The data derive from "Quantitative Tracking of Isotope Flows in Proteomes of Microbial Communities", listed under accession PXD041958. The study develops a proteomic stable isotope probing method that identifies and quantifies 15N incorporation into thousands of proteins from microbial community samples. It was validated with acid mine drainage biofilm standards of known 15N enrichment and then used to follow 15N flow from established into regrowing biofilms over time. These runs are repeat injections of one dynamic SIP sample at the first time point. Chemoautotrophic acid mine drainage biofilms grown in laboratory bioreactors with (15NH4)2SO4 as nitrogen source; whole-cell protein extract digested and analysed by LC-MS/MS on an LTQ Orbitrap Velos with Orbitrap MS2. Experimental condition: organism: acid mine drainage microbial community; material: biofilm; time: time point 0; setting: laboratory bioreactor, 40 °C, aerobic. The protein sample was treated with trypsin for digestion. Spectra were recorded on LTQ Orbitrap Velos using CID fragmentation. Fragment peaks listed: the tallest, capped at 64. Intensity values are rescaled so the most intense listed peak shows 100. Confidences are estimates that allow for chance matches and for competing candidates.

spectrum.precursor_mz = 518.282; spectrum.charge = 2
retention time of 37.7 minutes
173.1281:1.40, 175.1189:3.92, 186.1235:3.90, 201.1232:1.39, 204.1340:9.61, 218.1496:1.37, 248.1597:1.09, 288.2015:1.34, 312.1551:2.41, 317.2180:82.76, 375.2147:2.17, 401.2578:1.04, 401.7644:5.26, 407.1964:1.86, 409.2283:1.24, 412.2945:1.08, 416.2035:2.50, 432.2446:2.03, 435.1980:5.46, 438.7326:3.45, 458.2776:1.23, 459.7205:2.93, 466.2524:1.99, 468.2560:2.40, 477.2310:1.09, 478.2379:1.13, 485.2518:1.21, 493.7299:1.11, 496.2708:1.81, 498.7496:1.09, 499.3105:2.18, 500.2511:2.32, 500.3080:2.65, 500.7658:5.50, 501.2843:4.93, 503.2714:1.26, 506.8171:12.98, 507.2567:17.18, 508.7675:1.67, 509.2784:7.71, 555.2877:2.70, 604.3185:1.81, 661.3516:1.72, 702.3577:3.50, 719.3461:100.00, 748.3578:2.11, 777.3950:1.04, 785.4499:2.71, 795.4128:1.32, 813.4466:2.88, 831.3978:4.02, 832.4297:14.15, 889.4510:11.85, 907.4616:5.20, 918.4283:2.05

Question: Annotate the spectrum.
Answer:
| m/z | ion |
|---|---|
| 186.1235 | y2-H2O+ |
| 204.1340 | y2+ |
| 317.2180 | y3+ |
| 375.2147 | b3+ |
| 409.2283 | y7++ |
| 432.2446 | y4+ |
| 503.2714 | b4+ |
| 509.2784 | p-H2O++ |
| 604.3185 | b5+ |
| 661.3516 | y6+ |
| 719.3461 | b6+ |
| 832.4297 | b7+ |
| 889.4510 | b8+ |

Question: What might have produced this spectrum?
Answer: AFRQTDLGK [99%]

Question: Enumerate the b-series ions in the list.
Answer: b3, b4, b5, b6, b7 and b8.

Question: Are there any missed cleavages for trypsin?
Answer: Yes, 1; the enzyme did not cut after R3.